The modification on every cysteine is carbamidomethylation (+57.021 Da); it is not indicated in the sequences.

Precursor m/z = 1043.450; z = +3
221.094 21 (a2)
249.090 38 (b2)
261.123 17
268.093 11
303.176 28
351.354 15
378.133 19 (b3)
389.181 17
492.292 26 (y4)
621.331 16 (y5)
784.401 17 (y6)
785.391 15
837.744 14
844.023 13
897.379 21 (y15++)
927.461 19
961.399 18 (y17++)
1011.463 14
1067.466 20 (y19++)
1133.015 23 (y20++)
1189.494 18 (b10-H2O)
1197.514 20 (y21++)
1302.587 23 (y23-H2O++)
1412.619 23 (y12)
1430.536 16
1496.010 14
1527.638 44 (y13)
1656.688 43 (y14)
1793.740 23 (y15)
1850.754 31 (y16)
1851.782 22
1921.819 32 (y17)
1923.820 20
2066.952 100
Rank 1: M[Oxidation]TEEEVEMLVAGHEDSN[Ammonia-loss]GCINYEAFVR, toss-up, 40%; else M[Oxidation]TEEEVEMLVAGHEDSNGCIN[Ammonia-loss]YEAFVR, long shot, 35%
Too few site-determining ions to place the modification firmly.
Measured neutral mass: 3127.328 Da

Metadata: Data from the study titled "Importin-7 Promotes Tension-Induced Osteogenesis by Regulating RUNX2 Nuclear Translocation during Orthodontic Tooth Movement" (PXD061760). The analysed material came from Rattus norvegicus. Cleavage enzyme: trypsin. Instrument: Q Exactive. The software merged each recognised isotope cluster into one peak at charge 1.